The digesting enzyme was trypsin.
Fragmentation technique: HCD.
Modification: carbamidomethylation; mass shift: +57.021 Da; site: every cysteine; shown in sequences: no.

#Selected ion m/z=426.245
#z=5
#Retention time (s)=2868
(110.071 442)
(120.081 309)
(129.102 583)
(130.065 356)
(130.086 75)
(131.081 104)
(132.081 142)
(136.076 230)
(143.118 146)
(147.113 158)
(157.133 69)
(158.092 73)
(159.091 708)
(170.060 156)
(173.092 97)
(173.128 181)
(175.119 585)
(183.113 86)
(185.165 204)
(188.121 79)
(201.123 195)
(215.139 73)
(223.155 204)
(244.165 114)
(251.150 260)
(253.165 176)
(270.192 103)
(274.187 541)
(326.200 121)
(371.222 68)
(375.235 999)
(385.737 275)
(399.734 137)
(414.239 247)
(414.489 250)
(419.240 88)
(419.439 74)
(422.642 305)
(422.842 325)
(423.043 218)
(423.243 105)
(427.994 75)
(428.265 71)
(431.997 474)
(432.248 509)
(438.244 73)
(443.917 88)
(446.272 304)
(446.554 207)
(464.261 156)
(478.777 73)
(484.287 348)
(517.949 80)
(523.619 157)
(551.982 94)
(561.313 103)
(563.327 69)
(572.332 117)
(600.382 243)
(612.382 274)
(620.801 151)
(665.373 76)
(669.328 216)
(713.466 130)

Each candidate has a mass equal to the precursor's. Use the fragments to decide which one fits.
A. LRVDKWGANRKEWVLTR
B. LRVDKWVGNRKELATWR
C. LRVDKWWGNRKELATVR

LRVDKWWGNRKELATVR, option C.

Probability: 99%
Matched peaks:
mz,ion
158.092,y_1-NH3
159.091,Imm-W
173.092,AT internal
173.128,TV-CO internal
175.119,y_1
183.113,TV-H2O internal
188.121,y_3++
201.123,TV internal
253.165,b_2-NH3
270.192,b_2
274.187,y_2
375.235,y_3
399.734,b_6++
422.642,precursor-H2O^5
422.842,precursor-NH3^5
423.043,precursor-NH3^5 13C
423.243,precursor-NH3^5 13C2
428.265,y_4-H2O
443.917,y_11+++
446.272,y_4
484.287,b_4
523.619,b_12+++
561.313,b_13+++
563.327,y_10-H2O++
572.332,y_10++
612.382,b_5
665.373,y_11++